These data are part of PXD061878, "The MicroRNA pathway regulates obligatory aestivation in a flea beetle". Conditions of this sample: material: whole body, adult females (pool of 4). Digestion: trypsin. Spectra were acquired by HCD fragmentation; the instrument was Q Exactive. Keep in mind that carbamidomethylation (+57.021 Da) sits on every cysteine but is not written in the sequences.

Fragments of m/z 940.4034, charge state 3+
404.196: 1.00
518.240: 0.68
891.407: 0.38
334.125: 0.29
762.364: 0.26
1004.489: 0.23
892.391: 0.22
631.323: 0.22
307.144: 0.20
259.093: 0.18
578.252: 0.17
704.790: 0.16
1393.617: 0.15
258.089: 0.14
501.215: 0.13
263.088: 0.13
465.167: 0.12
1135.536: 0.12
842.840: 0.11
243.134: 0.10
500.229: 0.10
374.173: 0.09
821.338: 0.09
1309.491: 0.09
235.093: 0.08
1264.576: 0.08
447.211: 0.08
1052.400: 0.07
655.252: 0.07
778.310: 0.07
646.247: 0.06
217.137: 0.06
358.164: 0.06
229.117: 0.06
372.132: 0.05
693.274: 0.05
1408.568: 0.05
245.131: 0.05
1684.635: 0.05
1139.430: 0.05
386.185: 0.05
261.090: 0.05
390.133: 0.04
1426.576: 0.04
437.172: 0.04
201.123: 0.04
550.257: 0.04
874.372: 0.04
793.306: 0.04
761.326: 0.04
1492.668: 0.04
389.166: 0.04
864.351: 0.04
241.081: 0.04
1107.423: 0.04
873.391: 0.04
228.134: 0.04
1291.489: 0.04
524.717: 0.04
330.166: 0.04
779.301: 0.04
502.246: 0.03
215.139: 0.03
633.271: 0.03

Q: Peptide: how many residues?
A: 24 residues long.

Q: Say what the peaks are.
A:
- TV internal, 201.123
- LE-CO internal, 215.139
- MI-CO internal, 217.137
- LN internal, 228.134
- ID internal, 229.117
- a_2, 235.093
- EE-H2O internal, 241.081
- LE internal, 243.134
- MI internal, 245.131
- PC internal, 258.089
- EE internal, 259.093
- EM internal, 261.090
- b_2, 263.088
- y_2, 307.144
- TVE internal, 330.166
- b_3, 334.125
- VEE internal, 358.164
- NPC internal, 372.132
- EML internal, 374.173
- y_3-H2O, 386.185
- EEM internal, 390.133
- y_3, 404.196
- a_4, 437.172
- MAMI internal, 447.211
- b_4, 465.167
- y_4-H2O, 500.229
- y_4-NH3, 501.215
- y_4, 518.240
- a_5, 550.257
- b_5, 578.252
- y_5, 631.323
- b_6, 693.274
- y_6, 762.364
- b_7, 821.338
- y_7-H2O, 873.391
- b_8-H2O, 874.372
- y_7, 891.407
- y_8, 1004.489
- b_9, 1052.400
- y_9, 1135.536
- b_10, 1139.430
- y_10, 1264.576
- b_12-H2O, 1309.491
- y_11, 1393.617
- b_13-H2O, 1408.568
- b_13, 1426.576
- y_12, 1492.668

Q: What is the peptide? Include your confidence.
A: MMAMIDQACSSTVEEMLEMLNPCK
Probability correct: 99%
Other candidates: none in contention

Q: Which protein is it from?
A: Uncharacterized protein (PSYICH_LOCUS2983, A0A9P0CMK9), residues 127 to 150.